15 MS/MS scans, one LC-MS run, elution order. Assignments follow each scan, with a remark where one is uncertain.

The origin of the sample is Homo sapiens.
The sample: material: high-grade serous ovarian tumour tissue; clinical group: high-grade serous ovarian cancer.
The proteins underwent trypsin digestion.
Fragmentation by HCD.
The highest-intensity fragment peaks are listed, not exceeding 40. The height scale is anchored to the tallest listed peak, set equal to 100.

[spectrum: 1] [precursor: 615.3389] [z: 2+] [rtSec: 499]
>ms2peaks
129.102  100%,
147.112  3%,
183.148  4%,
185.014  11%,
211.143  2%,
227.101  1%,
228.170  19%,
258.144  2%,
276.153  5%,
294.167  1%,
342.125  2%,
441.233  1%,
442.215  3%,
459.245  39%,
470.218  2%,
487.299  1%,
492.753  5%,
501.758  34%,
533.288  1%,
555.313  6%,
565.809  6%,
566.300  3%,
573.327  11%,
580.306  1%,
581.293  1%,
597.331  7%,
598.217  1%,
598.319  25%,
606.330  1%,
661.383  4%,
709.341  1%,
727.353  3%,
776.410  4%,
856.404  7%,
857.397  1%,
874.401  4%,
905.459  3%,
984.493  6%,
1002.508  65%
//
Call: VKPEDKKEEK - 99%
Modified residues: none
Bonds covered: 8 of 9
Source protein: Microtubule-associated protein 1B (MAP1B, P46821)
Neutral mass: 1228.663 Da
Residues whose order the peaks leave open: K7-E8
Explained peaks: y1-H2O 129.10, y1 147.11, b2-NH3 211.14, internal PE 227.10, b2 228.17, y2-H2O 258.14, y2 276.15, y8-H2O++ 492.75, y8++ 501.76, y4 533.29, y9++ 565.81, internal PEDKK 598.32, prec-H2O++ 606.33, y5 661.38, y6 776.41, y7 905.46, y8-H2O 984.49, y8 1002.51

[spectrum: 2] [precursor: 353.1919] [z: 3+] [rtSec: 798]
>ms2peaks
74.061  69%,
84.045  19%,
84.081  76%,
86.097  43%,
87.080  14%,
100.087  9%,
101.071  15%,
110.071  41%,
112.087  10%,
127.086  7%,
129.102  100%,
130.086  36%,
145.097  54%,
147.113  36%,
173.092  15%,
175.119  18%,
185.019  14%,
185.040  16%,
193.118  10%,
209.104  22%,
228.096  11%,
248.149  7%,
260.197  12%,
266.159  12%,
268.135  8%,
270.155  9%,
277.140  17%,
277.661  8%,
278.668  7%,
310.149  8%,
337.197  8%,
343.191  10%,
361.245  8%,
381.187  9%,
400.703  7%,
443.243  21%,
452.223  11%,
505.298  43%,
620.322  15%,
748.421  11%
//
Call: TAHKN(deam)GSTLK - 99%
Modified residues: deamidation on N5
Bonds covered: 7 of 9
Source protein: Fumarate hydratase, mitochondrial (FH, P07954)
Neutral mass: 1056.554 Da
Residues whose order the peaks leave open: T1-A2, G6-S7
Explained peaks: y1++ 74.06, immonium K-NH3 84.08, immonium L/I 86.10, immonium H 110.07, y1-H2O 129.10, y1-NH3 130.09, a2 145.10, y1 147.11, b2 173.09, internal AH 209.10, y2 260.20, internal HK 266.16, b5-H2O++ 268.14, b5++ 277.14, b3 310.15, internal AHK 337.20, y3 361.25, internal HKN(deam) 381.19, y8++ 443.24, internal AHKN(deam) 452.22, y5 505.30, y6 620.32, y7 748.42

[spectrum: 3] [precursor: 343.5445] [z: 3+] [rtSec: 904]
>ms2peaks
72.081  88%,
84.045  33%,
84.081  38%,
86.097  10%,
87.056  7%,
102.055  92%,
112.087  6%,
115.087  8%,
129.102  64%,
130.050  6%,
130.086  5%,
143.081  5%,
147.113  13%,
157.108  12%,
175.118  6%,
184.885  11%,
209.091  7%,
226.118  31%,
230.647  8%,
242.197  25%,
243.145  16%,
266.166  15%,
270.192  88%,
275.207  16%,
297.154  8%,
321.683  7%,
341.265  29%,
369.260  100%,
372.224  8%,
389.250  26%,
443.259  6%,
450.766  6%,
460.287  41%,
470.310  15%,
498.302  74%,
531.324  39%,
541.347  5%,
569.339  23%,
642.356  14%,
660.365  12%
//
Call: RIVEAANKK - 99%
Modified residues: none
Bonds covered: 7 of 8
Source protein: NADH dehydrogenase [ubiquinone] 1 alpha subcomplex assembly factor 2 (NDUFAF2, Q8N183)
Neutral mass: 1027.612 Da
Residues whose order the peaks leave open: R1-I2
Explained peaks: immonium V 72.08, immonium E-H2O 84.05, immonium K-NH3 84.08, immonium L/I 86.10, immonium N 87.06, immonium E 102.06, immonium R-NH3 112.09, internal AA-CO 115.09, y1-H2O 129.10, y1-NH3 130.09, internal AA 143.08, y1 147.11, y4++ 230.65, a2 242.20, internal NK 243.15, y5++ 266.17, b2 270.19, y2 275.21, y6-H2O++ 321.68, a3 341.27, b3 369.26, y3-NH3 372.22, y3 389.25, y4-NH3 443.26, y4 460.29, a4 470.31, b4 498.30, y5 531.32, a5 541.35, b5 569.34, y6-H2O 642.36, y6 660.37

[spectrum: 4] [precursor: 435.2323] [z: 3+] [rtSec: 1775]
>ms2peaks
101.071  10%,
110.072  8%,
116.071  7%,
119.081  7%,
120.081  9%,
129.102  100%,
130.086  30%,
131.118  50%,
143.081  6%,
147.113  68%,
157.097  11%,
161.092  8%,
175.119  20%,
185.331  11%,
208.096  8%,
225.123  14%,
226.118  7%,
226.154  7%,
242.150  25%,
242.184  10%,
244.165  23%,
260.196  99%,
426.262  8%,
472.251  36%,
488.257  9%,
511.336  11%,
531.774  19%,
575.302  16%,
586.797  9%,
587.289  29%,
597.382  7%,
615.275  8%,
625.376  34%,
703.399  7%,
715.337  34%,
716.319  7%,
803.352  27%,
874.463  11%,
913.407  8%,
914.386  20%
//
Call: LQSTGNKAEDIK - 99%
Modified residues: none
Bonds covered: 7 of 11
Source protein: Zinc finger RNA-binding protein (ZFR, Q96KR1)
Neutral mass: 1302.675 Da
Residues whose order the peaks leave open: L1-Q2, G5-N6, A8-D10
Explained peaks: immonium Q 101.07, y1-H2O 129.10, y1-NH3 130.09, y1 147.11, b2-NH3 225.12, b2 242.15, y2-H2O 242.18, y2 260.20, y9++ 488.26, y10++ 531.77, y5 575.30, y11-H2O++ 586.80, y11-NH3++ 587.29, y6 703.40, y8 874.46

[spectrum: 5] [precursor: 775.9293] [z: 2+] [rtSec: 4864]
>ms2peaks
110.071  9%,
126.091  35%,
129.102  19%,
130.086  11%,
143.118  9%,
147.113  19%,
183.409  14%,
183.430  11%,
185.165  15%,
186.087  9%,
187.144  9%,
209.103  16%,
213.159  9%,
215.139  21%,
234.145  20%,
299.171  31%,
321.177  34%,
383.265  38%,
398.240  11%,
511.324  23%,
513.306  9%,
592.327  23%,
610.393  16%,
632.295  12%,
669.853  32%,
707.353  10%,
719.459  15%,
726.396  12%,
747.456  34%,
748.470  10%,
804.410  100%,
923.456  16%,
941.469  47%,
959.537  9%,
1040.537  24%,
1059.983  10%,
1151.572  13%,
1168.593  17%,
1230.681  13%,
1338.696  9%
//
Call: VLK(ac)QVHPDTGISSK - 95%
Modified residues: acetylation on K3
Bonds covered: 11 of 13
Neutral mass: 1549.844 Da
Residues whose order the peaks leave open: T9-I11
Explained peaks: immonium H 110.07, immonium K(ac)-NH3 126.09, y1-H2O 129.10, y1-NH3 130.09, immonium K(ac) 143.12, y1 147.11, a2 185.17, b2 213.16, y2 234.15, internal K(ac)Q 299.17, y3 321.18, b3 383.27, internal K(ac)QV 398.24, b4 511.32, y6 592.33, b5 610.39, y12++ 669.85, y7 707.35, a6 719.46, y13++ 726.40, b6 747.46, y8 804.41, y9-H2O 923.46, y9 941.47, b8 959.54, y10 1040.54, y11-NH3 1151.57, y11 1168.59, b11 1230.68, y12 1338.70

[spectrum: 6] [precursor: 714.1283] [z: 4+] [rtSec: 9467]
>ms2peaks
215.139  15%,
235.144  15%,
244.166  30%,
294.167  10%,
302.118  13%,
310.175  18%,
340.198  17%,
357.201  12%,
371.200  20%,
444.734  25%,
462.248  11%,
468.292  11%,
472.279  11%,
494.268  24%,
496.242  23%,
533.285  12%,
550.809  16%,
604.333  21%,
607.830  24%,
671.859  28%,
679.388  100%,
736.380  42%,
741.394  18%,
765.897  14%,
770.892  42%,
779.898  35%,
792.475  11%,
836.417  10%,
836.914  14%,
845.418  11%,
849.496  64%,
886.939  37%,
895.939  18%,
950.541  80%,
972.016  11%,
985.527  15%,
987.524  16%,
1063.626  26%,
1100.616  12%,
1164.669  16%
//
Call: RHPNVHFVLNQESMTLTGLPNHLAK - 99%
Modified residues: none
Bonds covered: 17 of 24
Source protein: E3 ubiquitin-protein ligase DTX3L (DTX3L, Q8TDB6)
Neutral mass: 2852.484 Da
Residues whose order the peaks leave open: R1-H2, P3-V5, P20-N21, H22-K25
Explained peaks: internal TL 215.14, b2 294.17, y6++ 340.20, b6++ 371.20, b7++ 444.73, internal LPNH 462.25, y4 468.29, b8++ 494.27, internal PNHLA 533.29, b9++ 550.81, b5 604.33, b10++ 607.83, b11++ 671.86, y6 679.39, b12++ 736.38, b6 741.39, b13-H2O++ 770.89, b13++ 779.90, y7 792.48, b14-H2O++ 836.42, b14-NH3++ 836.91, b14++ 845.42, y8 849.50, b15-H2O++ 886.94, b15++ 895.94, y9 950.54, b8 987.52, y10 1063.63, b9 1100.62, y11 1164.67

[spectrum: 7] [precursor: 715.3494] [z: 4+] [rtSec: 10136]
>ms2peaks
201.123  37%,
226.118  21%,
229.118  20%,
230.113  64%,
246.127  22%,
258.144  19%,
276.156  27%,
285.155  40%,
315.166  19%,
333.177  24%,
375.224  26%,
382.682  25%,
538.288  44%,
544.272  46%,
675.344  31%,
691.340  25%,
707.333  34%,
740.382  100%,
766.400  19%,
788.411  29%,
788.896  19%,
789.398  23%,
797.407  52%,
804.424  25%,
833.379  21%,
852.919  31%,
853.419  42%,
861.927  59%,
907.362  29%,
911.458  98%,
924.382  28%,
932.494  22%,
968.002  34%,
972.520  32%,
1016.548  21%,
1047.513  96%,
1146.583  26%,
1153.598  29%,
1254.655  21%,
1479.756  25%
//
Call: TQSLNYGC(cam)IVENPQTHEVLHYVEK - 99%
Modified residues: carbamidomethylation on C8
Bonds covered: 15 of 23
Source protein: Mannose-1-phosphate guanylyltransferase regulatory subunit alpha (GMPPA, Q96IJ6)
Neutral mass: 2857.368 Da
Residues whose order the peaks leave open: T1-Q2, S3-N5, G7-C8, P13-Q14, E17-L19, E23-K24
Explained peaks: internal SL 201.12, internal PQ 226.12, internal VE 229.12, b2 230.11, y2-H2O 258.14, y2 276.16, internal SLN 315.17, y3 375.22, y4 538.29, b5 544.27, y5 675.34, b6 707.33, y12++ 740.38, y13-NH3++ 788.90, y13-NH3++ 13C 789.40, y13++ 797.41, y14-H2O++ 852.92, y14-NH3++ 853.42, y14++ 861.93, b8-NH3 907.36, y15++ 911.46, b8 924.38, y16++ 968.00, y8 1016.55, y9 1153.60, y10 1254.66, y12 1479.76

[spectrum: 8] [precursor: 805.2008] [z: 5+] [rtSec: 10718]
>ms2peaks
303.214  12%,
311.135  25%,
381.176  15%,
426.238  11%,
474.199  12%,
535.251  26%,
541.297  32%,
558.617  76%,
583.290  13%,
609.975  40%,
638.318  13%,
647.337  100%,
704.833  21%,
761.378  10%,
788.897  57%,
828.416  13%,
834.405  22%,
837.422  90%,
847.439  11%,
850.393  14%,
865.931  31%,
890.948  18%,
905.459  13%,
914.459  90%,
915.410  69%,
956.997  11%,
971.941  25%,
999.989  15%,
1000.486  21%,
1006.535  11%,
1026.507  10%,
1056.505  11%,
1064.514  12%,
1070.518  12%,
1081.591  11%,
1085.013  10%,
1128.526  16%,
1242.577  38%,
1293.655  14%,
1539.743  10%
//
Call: SEGTFGIHVAENPSIQLLEGNPGPPADPDGGPRPQADRK as its M+1 isotope - 90%
Modified residues: none
Bonds covered: 14 of 38
Source protein: Mitochondrial antiviral-signaling protein (MAVS, Q7Z434)
Neutral mass: 4020.968 Da (M+1 peak)
Residues whose order the peaks leave open: S1-E11, P13-I15, G20-N21, P25-D27, P28-D29, G30-D37, R38-K39
Explained peaks: y2 303.21, internal PPAD 381.18, internal PSIQ 426.24, internal PGPPAD 535.25, y10++ 541.30, y16+++ 558.62, y18+++ 609.98, y12++ 647.34, b14-H2O++ 704.83, b15-H2O++ 761.38, y15++ 788.90, y16-H2O++ 828.42, b16++ 834.41, y16++ 837.42, y17++ 865.93, b17++ 890.95, y18-H2O++ 905.46, y18++ 914.46, y20++ 999.99, y20++ 13C 1000.49, y21++ 1064.51, y10 1081.59, b11 1128.53, b12 1242.58, b15 1539.74

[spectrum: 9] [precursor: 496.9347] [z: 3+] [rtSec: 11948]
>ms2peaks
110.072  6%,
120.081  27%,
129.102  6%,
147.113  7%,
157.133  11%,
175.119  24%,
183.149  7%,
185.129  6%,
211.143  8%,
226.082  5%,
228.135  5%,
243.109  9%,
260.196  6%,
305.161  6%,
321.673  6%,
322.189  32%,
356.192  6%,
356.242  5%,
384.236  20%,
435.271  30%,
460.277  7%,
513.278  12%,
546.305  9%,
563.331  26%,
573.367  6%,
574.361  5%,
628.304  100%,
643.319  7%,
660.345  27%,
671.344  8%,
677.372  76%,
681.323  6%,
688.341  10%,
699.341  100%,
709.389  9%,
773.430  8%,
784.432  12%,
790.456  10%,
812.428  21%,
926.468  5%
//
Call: RNIEDALNQLFR - 99%
Modified residues: none
Bonds covered: 9 of 11
Source protein: Mucin-16 (MUC16, Q8WXI7)
Neutral mass: 1487.782 Da
Residues whose order the peaks leave open: R1-I3
Explained peaks: immonium F 120.08, internal AL-CO 157.13, y1 175.12, internal AL 185.13, internal NI 228.14, internal NQ 243.11, y2-NH3 305.16, y2 322.19, internal LNQ 356.19, a3 356.24, b3 384.24, y3 435.27, b4 513.28, y4-NH3 546.31, y4 563.33, b5 628.30, y5-NH3 660.35, a6 671.34, y5 677.37, b6 699.34, y6-NH3 773.43, a7 784.43, y6 790.46, b7 812.43, b8 926.47

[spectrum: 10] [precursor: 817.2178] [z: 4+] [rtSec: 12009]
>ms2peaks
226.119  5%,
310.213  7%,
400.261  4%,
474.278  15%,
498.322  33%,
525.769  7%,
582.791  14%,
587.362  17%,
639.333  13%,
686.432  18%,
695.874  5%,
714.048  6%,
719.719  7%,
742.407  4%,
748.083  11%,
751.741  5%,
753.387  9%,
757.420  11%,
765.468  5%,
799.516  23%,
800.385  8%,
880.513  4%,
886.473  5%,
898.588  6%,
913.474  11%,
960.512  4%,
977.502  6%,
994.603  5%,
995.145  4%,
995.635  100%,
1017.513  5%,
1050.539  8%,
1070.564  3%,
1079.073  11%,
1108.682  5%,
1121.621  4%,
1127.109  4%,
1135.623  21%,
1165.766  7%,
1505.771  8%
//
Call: IEASRNELHNLLDKPQLQGIPVLVLGNKR as its M+1 isotope - 90%
Modified residues: none
Bonds covered: 14 of 28
Source protein: ADP-ribosylation factor-like protein 8B (ARL8B, Q9NVJ2)
Neutral mass: 3264.842 Da (M+1 peak)
Residues whose order the peaks leave open: I1-E7, K14-G19, G26-R29
Explained peaks: internal PQ 226.12, internal IPV 310.21, y7++ 400.26, y4 474.28, y9++ 498.32, b9++ 525.77, b10++ 582.79, y5 587.36, b11++ 639.33, y6 686.43, b12++ 695.87, b19+++ 719.72, b13++ 753.39, b20+++ 757.42, y7 799.52, b7 800.39, y8 898.59, b8 913.47, y18++ 994.60, y9 995.64, b9 1050.54, b19-NH3++ 1070.56, b19++ 1079.07, b20-NH3++ 1127.11, b20++ 1135.62, b13 1505.77

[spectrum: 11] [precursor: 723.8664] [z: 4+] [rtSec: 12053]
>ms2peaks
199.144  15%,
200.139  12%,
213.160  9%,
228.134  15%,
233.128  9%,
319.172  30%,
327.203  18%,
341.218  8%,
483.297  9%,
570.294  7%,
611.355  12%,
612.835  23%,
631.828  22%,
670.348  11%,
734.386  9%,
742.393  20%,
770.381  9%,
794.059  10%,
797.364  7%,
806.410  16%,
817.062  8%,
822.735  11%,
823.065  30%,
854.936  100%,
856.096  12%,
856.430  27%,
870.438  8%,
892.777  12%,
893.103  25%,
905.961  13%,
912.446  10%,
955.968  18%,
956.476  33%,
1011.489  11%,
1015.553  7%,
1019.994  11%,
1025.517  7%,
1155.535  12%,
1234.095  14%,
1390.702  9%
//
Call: VVQVSAGDSHTAALTDDGRVFLWGSFR as its M+1 isotope - 90%
Modified residues: none
Bonds covered: 8 of 26
Source protein: Regulator of chromosome condensation (RCC1, P18754)
Neutral mass: 2891.436 Da (M+1 peak)
Residues whose order the peaks leave open: S5-H10, A13-D16, G18-R27
Explained peaks: b2 199.14, b3 327.20, y10++ 612.84, y11++ 670.35, y23+++ 822.74, y23+++ 13C 823.07, y15++ 870.44, y16++ 905.96, y17++ 956.48

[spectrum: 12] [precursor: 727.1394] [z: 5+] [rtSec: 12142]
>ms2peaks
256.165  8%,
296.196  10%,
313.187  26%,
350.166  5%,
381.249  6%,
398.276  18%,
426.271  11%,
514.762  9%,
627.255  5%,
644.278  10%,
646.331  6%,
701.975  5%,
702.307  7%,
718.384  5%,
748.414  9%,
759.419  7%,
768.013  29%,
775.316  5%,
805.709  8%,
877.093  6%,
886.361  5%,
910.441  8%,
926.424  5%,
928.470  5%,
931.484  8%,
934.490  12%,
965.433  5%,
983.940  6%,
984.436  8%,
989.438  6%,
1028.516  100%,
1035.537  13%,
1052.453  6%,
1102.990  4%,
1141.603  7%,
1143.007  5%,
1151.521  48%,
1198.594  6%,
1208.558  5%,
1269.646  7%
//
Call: AQWGSNMQVTLIPTHDSEVMREWYQETHEK as its M+1 isotope - 90%
Modified residues: none
Bonds covered: 9 of 29
Source protein: Microtubule-associated protein 1B (MAP1B, P46821)
Neutral mass: 3630.661 Da (M+1 peak)
Residues whose order the peaks leave open: A1-N6, Q8-V9, T10-L11, S17-K30
Explained peaks: b6-NH3 627.26, b6 644.28, y16+++ 701.98, y16+++ 13C 702.31, y18+++ 768.01, b7 775.32, y19+++ 805.71, y21+++ 877.09, b8-NH3 886.36, y14++ 926.42, y15++ 983.94, b9-H2O 984.44, y16++ 1052.45, y17++ 1102.99, y18-NH3++ 1143.01, y18++ 1151.52

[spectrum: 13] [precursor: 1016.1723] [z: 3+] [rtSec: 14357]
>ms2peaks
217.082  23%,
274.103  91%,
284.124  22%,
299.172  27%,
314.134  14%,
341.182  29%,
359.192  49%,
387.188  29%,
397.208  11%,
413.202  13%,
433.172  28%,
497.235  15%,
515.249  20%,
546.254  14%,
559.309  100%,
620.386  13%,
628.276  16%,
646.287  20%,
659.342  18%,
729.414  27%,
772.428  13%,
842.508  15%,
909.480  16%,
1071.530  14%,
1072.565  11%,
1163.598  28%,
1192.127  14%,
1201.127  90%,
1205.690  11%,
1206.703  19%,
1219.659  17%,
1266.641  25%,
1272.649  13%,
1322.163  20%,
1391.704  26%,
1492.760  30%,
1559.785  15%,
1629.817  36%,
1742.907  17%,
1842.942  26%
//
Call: TDGIQMPYGDILLHTGDFTELGLPSEVK - 90%
Modified residues: none
Bonds covered: 13 of 27
Source protein: Metallophosphoesterase MPPED2 (MPPED2, Q15777)
Neutral mass: 3045.495 Da
Residues whose order the peaks leave open: T1-D2, P7-L12, G16-D17, F18-E20, G22-L23, P24-K28
Explained peaks: b2 217.08, b3 274.10, internal GIQ 299.17, internal PSE 314.13, a4 359.19, b4 387.19, internal PSEV 413.20, internal PYGD 433.17, b5-H2O 497.24, b5 515.25, internal PYGDI 546.25, y5 559.31, b6-H2O 628.28, b6 646.29, internal PYGDIL 659.34, y7 729.41, y8 842.51, y22++ 1201.13, y11 1219.66, y23++ 1266.64, y24-NH3++ 1322.16, y13 1391.70, y14 1492.76, y15 1629.82, y16 1742.91

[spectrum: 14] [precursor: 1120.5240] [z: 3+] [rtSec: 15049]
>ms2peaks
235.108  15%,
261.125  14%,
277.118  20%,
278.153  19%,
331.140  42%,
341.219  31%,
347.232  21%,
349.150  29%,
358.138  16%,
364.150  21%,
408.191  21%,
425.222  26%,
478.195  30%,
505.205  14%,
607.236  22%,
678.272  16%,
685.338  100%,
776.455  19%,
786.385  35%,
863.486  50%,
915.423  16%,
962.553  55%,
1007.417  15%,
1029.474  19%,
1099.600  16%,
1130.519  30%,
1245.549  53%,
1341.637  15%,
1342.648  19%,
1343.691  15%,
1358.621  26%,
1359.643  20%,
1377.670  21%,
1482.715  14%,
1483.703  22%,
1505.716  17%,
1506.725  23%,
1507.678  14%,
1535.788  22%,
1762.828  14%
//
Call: (carb)-ASFEEASNQLINHIEQFLDTNETPYFMK - 99%
Modified residues: carbamylation on the N-terminus
Bonds covered: 15 of 27
Source protein: X-ray repair cross-complementing protein 5 (XRCC5, P13010)
Neutral mass: 3358.550 Da
Residues whose order the peaks leave open: A1-F3, S7-Q9, L10-Q16, P24-Y25, M27-K28
Explained peaks: internal SF 235.11, y2-NH3 261.13, internal FE 277.12, y2 278.15, b3-H2O 331.14, internal LIN 341.22, b3 349.15, internal SFE 364.15, y3-NH3 408.19, y3 425.22, b4 478.20, b5 607.24, b6 678.27, y5 685.34, y6 786.39, y7 915.42, b9 1007.42, y8 1029.47, y9 1130.52, y10 1245.55, y22++ 1341.64, y11 1358.62, y12 1505.72, y12 13C 1506.73

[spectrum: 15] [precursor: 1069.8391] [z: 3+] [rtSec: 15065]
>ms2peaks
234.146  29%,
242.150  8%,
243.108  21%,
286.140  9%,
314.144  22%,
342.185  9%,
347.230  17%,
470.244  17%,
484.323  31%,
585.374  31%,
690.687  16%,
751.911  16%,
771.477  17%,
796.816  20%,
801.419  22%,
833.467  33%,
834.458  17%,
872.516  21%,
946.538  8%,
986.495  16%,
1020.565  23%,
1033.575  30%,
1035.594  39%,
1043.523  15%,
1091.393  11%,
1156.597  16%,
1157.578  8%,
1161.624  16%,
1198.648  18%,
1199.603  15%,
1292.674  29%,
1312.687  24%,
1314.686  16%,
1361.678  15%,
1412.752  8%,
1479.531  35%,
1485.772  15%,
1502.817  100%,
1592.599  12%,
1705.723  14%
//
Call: AMEGLGM(ox)DEGDGEGNILPIMQSIMQNLLSK - 45%; else AM(ox)EGLGMDEGDGEGNILPIMQSIMQNLLSK - 40%
These differ only in where the modification sits.
Source protein: Peroxisomal biogenesis factor 19 (PEX19, P40855)
Neutral mass: 3206.495 Da
Explained peaks (top candidate): y2 234.15, internal QN 243.11, internal PIM 342.19, y3 347.23, internal PIMQ 470.24, y13++ 751.91, y7 833.47, y8 946.54, y9 1033.58, y10 1161.62, y11 1292.67, b15 1479.53, y13-NH3 1485.77, y13 1502.82, b16 1592.60, b17 1705.72